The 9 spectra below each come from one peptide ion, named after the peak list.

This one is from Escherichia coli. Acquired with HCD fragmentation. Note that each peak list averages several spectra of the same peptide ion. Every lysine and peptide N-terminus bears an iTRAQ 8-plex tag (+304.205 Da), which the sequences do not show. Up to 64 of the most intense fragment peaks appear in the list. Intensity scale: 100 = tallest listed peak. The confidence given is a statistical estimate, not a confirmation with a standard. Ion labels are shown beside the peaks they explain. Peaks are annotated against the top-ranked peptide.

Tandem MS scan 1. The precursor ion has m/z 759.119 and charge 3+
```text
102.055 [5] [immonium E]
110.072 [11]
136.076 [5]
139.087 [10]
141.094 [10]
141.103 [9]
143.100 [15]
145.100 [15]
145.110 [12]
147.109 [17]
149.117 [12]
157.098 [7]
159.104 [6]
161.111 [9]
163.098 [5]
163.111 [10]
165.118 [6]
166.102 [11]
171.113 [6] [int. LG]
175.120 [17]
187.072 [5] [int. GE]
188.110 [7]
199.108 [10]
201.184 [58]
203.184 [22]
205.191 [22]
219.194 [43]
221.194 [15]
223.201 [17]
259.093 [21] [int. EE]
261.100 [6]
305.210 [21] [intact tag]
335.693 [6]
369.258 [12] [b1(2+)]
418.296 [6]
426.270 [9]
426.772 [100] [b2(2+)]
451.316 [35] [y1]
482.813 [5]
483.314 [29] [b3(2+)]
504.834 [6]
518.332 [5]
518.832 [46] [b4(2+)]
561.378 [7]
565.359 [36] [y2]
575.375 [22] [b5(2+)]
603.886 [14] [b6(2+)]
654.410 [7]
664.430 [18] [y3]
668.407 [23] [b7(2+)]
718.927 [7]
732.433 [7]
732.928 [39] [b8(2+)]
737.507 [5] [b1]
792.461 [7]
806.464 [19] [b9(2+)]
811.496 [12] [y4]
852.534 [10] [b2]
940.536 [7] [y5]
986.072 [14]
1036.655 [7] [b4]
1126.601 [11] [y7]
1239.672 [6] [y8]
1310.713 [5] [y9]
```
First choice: KDIALGEEFVNK [99%]
Theoretical neutral mass: 2274.3352 Da

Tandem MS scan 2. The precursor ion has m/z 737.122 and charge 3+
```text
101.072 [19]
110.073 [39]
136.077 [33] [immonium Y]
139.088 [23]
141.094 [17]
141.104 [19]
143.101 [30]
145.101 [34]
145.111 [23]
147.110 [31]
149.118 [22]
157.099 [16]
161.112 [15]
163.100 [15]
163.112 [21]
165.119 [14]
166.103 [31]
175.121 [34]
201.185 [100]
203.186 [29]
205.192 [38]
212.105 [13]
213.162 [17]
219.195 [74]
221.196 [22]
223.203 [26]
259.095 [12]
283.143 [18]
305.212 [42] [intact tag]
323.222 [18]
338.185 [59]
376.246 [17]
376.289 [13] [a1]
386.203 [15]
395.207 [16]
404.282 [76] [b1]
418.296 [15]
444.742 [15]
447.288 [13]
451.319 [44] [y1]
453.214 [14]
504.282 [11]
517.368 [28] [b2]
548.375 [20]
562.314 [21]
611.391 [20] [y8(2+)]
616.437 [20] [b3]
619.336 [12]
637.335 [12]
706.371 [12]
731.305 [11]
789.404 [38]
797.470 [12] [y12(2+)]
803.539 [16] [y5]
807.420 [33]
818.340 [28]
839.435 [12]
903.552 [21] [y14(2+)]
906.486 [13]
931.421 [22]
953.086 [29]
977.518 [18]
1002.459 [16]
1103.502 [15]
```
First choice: VLVVSADVYRPAAIK [90%]
Theoretical neutral mass: 2208.3455 Da

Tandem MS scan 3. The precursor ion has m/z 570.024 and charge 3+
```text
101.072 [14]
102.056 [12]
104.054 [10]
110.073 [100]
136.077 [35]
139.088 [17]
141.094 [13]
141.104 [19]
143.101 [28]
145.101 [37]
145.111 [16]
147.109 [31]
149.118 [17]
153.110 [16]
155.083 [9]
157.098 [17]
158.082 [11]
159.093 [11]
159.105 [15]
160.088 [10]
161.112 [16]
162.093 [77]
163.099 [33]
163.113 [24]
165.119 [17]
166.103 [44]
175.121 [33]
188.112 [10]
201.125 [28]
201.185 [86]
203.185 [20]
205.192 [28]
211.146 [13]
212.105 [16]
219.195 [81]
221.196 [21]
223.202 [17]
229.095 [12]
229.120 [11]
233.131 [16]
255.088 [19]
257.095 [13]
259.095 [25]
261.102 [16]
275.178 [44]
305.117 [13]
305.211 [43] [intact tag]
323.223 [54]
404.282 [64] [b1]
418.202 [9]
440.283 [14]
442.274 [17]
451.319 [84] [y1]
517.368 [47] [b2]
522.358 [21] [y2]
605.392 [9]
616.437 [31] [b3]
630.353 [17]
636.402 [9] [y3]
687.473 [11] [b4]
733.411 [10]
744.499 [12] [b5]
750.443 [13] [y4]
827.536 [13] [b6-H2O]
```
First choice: VLVAGTLNNAK [99%]
Theoretical neutral mass: 1707.0504 Da

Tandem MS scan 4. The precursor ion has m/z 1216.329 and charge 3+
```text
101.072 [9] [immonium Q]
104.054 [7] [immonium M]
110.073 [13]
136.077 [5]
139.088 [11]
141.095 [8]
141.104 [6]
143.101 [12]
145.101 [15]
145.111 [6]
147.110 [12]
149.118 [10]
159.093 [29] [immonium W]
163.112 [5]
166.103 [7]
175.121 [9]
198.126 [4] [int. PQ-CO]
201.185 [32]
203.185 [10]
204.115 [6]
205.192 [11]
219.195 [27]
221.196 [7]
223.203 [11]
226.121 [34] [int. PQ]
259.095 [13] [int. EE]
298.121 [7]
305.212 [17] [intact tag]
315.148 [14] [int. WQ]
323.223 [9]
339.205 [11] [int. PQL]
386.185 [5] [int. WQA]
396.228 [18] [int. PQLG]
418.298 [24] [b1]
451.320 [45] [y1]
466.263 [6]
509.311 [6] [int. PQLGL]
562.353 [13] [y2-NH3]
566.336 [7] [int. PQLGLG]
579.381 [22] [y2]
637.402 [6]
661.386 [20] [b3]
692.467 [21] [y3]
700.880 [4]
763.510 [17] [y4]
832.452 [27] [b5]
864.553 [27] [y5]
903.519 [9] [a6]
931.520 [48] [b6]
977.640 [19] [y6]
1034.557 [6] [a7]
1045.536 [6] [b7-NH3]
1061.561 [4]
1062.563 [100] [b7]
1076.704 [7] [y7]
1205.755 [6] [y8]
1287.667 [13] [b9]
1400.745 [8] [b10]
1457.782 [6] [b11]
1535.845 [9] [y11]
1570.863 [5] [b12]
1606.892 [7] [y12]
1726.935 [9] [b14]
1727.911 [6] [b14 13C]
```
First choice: LQDGNVMPQLGLGVWQASNEEVITAIQK [99%]
Theoretical neutral mass: 3645.9650 Da

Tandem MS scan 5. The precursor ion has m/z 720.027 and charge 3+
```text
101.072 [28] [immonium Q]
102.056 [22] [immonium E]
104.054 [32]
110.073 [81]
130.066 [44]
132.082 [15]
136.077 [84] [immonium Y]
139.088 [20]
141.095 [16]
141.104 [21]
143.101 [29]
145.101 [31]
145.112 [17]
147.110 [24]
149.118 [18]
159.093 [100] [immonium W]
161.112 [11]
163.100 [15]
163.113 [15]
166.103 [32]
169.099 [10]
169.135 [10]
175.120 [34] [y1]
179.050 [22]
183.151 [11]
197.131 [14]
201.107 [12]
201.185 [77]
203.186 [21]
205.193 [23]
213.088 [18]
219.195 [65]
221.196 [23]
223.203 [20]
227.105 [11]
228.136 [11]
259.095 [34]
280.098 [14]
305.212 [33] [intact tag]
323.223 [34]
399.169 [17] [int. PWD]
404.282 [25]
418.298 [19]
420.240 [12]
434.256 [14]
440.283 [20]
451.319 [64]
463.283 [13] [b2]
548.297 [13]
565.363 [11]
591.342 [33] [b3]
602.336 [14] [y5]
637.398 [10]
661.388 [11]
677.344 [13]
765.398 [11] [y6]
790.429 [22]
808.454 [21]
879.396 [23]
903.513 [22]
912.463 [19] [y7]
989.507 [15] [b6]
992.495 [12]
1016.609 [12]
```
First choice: SAQPWDWAFYAEQVR [99%]
Theoretical neutral mass: 2157.0586 Da

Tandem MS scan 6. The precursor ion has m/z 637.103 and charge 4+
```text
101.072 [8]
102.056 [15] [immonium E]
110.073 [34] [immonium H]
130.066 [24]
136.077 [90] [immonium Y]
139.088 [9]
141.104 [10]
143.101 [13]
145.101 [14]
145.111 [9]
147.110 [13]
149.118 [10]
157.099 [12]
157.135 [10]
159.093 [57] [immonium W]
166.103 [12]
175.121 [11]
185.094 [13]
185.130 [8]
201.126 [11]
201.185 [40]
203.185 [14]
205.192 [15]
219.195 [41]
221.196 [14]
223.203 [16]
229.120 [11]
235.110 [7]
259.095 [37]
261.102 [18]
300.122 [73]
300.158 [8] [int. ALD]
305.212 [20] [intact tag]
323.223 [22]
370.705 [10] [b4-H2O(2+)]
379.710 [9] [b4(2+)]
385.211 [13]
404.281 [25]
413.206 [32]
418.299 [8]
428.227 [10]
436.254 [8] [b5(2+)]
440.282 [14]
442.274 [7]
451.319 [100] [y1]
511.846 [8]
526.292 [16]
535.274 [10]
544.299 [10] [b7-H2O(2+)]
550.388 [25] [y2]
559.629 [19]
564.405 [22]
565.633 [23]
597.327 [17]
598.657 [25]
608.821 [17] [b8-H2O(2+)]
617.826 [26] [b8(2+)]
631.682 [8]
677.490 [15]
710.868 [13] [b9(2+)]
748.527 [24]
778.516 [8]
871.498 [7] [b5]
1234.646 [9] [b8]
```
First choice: NHTTIFSEWYALDLVK [90%]
Theoretical neutral mass: 2544.3838 Da

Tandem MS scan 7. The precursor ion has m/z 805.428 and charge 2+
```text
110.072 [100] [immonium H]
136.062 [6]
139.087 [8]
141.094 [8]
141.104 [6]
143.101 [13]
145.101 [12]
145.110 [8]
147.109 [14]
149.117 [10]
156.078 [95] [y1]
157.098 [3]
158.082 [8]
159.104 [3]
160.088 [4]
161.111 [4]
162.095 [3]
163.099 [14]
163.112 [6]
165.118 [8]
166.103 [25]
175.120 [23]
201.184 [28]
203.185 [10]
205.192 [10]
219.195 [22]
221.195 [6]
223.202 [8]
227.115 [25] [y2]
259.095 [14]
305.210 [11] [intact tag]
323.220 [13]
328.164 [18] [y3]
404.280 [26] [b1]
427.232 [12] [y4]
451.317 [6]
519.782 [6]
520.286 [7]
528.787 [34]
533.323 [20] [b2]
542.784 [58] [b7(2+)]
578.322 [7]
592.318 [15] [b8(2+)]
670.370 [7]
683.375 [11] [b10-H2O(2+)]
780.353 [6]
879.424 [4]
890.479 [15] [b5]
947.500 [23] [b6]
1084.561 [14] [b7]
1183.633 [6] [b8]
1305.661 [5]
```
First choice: VELEN(deam)GHVVTAH [99%]
Theoretical neutral mass: 1608.8414 Da

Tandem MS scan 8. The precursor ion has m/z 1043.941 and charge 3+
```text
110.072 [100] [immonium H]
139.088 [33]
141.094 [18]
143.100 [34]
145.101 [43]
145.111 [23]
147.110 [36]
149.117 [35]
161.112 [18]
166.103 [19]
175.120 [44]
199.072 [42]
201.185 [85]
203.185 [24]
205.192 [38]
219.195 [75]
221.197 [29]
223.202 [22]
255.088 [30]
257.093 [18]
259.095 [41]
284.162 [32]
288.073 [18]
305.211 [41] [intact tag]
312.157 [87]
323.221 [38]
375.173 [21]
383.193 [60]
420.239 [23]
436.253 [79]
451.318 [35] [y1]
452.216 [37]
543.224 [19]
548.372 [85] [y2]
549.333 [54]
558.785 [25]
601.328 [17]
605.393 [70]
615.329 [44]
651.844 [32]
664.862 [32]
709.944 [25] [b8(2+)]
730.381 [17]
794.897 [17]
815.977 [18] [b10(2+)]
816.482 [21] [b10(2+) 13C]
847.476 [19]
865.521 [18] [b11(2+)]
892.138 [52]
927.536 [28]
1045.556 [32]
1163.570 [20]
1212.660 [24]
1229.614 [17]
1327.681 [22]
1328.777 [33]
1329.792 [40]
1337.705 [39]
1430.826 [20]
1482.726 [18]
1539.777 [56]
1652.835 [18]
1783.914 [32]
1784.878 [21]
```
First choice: KEIGPLATPDVLHWTDSLPK [90%]
Theoretical neutral mass: 3128.8002 Da

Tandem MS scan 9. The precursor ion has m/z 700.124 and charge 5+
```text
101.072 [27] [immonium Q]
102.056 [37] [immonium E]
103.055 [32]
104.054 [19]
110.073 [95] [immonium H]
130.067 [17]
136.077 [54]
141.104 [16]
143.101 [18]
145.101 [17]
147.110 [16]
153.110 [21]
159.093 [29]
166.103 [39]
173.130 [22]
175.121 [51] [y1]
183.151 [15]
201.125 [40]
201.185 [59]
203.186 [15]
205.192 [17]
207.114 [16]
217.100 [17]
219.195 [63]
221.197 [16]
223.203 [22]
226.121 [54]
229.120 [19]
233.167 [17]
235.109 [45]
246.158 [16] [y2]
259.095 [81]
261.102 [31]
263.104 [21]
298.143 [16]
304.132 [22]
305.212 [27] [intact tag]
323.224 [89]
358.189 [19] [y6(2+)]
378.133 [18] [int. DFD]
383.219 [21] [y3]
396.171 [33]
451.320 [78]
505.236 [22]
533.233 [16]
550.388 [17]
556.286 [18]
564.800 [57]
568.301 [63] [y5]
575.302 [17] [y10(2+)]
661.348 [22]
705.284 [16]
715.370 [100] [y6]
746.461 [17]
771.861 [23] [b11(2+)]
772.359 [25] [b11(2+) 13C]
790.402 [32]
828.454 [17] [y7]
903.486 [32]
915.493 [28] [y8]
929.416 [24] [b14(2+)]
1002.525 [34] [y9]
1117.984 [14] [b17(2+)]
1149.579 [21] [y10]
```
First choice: Q(pyro)FHHGDGQSFNAEDFDDIFSSIFGQHAR [90%]
Theoretical neutral mass: 3495.5811 Da